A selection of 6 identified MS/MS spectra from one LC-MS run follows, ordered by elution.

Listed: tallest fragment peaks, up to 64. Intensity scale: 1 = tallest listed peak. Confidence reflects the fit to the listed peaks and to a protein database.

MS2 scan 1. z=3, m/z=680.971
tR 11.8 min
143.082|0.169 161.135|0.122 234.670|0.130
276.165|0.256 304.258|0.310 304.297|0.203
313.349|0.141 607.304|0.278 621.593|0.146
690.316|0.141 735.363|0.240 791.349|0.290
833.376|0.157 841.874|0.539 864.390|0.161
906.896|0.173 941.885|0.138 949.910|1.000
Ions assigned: y2 +TR = 276.165, y5 +TTE = 607.304, y6 +Q = 735.363, y7 +E = 864.390, y13++ = 791.349, y14++ +T = 841.874, y16++ +SE = 949.910, b2 +AA = 143.082
Candidate sequences: {"AASETSERESEEQTTETR": "90%"}
Modified residues: none; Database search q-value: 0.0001; Species: Toxoplasma gondii

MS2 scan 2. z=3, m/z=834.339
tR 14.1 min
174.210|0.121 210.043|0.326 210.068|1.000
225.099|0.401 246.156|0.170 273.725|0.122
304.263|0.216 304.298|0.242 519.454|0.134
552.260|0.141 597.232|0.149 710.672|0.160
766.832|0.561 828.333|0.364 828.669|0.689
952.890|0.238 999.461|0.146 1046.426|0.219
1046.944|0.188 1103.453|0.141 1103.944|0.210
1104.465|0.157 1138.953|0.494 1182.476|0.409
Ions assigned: y2 +AR = 246.156, y9++ = 552.260, y13++ = 766.832, y16++ +EQD = 952.890, y19++ +DAD = 1103.453, y20++ +A = 1138.953, y21++ +S = 1182.476, b2 +HS = 225.099, b6 = 597.232, precursor-H2O+++ = 828.333, precursor-NH3+++ = 828.669
Candidate sequences: {"HSADADEQDGEQDEEERGQEAR": "90%"}
Modified residues: none; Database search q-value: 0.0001; Species: Toxoplasma gondii

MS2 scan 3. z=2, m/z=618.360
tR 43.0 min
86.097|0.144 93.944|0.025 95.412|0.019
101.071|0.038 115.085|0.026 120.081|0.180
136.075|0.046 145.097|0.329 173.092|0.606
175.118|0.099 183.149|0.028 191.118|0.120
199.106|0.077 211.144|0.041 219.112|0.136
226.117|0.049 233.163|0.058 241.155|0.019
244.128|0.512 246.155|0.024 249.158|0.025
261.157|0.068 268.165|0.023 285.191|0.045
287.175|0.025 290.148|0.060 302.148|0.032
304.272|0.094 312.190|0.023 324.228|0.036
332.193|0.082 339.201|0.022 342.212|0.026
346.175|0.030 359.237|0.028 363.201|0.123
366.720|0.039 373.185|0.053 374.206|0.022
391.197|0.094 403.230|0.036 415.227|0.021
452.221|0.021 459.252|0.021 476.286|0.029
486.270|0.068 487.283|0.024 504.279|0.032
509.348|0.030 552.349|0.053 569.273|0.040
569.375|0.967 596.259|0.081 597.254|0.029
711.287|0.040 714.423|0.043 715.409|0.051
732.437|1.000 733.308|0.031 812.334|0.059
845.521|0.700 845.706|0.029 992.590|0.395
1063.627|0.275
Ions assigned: y1 +R = 175.118, y2 +A = 246.155, y3 +I = 359.237, y5 +PI = 569.375, y5++ = 285.191, y6 +Y = 732.437, y6++ = 366.720, y7 +L = 845.521, y8 +F = 992.590, y9 +A = 1063.627, b2 +TA = 173.092, b3 +A = 244.128, b4 +F = 391.197, b5 +L = 504.279, y3-NH3 = 342.212, y5-NH3 = 552.349, y6-NH3 = 715.409, b3-H2O = 226.117, b4-H2O = 373.185, b5-H2O = 486.270, a2 = 145.097, a4 = 363.201, a5 = 476.286, PI-CO internal = 183.149, AF-CO internal = 191.118, PI internal = 211.144, AF internal = 219.112, FL-CO internal = 233.163, FL internal = 261.157, AAF internal = 290.148, PII internal = 324.228, AFL internal = 332.193, LYP internal = 374.206, AAFL internal = 403.230, imm(L/I) = 86.097, imm(F) = 120.081, imm(Y) = 136.075
Candidate sequences: {"TAAFLYPIIAR": "99%"}
Modified residues: none; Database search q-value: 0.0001; Species: Toxoplasma gondii

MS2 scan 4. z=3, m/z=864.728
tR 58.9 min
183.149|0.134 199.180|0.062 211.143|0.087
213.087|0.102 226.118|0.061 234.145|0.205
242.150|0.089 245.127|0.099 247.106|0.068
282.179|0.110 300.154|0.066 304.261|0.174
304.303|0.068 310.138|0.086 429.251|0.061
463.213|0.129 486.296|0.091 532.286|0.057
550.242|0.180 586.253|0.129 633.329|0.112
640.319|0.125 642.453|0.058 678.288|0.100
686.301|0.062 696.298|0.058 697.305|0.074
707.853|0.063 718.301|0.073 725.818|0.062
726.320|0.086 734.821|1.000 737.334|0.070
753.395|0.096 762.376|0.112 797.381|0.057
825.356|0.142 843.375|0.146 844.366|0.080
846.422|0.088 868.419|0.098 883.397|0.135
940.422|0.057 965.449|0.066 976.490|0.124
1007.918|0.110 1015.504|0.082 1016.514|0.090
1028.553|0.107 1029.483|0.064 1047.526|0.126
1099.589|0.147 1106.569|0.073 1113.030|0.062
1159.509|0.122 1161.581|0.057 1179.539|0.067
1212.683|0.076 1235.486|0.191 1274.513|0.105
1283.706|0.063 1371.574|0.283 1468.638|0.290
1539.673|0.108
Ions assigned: y2 +SK = 234.145, y5 +GGD = 463.213, y6 +S = 550.242, y8 +FW = 883.397, y10 +FE = 1159.509, y11 +D = 1274.513, y12 +P = 1371.574, y12++ = 686.301, y13 +P = 1468.638, y13++ = 734.821, y14 +A = 1539.673, b6 = 696.298, b7 +F = 843.375, b8 +P = 940.422, y13-H2O++ = 725.818, y13-NH3++ = 726.320, b6-H2O = 678.288, b7-H2O = 825.356, PI-CO internal = 183.149, PI internal = 211.143, PD internal = 213.087, FP internal = 245.127, PIA internal = 282.179, PPD internal = 310.138, FPIA internal = 429.251, PPDFE internal = 586.253
Candidate sequences: {"ATYQTMFPIAPPDFEFWSGGDSK": "99%"}
Modified residues: none; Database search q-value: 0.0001; Species: Toxoplasma gondii

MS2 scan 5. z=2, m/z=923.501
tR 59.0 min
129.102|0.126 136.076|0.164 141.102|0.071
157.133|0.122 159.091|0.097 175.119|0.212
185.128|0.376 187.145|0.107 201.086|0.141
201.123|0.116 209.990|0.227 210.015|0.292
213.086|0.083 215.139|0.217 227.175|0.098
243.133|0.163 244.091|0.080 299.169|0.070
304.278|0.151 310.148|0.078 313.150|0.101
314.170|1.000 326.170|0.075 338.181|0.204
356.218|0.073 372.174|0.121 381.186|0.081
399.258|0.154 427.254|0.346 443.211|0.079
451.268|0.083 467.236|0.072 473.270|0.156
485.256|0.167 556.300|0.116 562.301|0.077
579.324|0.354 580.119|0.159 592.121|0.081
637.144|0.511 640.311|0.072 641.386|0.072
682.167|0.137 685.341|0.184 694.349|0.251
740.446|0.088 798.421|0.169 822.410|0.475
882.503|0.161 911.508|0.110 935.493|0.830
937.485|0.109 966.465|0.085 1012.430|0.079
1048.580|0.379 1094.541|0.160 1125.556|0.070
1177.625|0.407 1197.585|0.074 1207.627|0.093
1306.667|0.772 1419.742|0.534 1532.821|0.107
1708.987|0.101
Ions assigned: y1 +R = 175.119, y2 +Y = 338.181, y3 +I = 451.268, y4 +Q = 579.324, y5 +D = 694.349, y6 +Q = 822.410, y7 +L = 935.493, y8 +I = 1048.580, y9 +E = 1177.625, y10 +E = 1306.667, y11 +L = 1419.742, y12 +I = 1532.821, b2 +IA = 185.128, b3 +E = 314.170, b4 +I = 427.254, b7 +LEE = 798.421, b8 +I = 911.508, y4-NH3 = 562.301, a2 = 157.133, a4 = 399.258, AE internal = 201.086, EI-CO internal = 215.139, IL internal = 227.175, EI internal = 243.133, QD internal = 244.091, EIL internal = 356.218, LEE internal = 372.174, EILE internal = 485.256, imm(Y) = 136.076
Candidate sequences: {"IAEILEEILQDQIYR": "99%"}
Modified residues: none; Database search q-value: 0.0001; Species: Toxoplasma gondii

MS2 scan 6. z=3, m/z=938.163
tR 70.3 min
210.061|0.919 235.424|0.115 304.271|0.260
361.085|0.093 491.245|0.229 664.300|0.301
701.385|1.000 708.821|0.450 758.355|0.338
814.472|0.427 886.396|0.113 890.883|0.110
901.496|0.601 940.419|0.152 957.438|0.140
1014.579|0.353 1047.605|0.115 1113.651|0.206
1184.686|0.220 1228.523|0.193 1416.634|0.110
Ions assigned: y5 = 491.245, y7 +PI = 701.385, y8 +I = 814.472, y9 +S = 901.496, y10 +L = 1014.579, y11 +V = 1113.651, y12 +A = 1184.686, b8 = 886.396, b9 +A = 957.438, b14 = 1416.634, b9-NH3 = 940.419, b12-H2O = 1228.523
Candidate sequences: {"NASQEDLQAMASVAVLAVLSIPISGAEK": "90%"}
Modified residues: none; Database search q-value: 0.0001; Species: Toxoplasma gondii

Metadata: Organism(s): Toxoplasma gondii GT1. Conditions of this sample: material: tachyzoites. Protein digestion was performed with trypsin. Analysis was carried out on Q Exactive.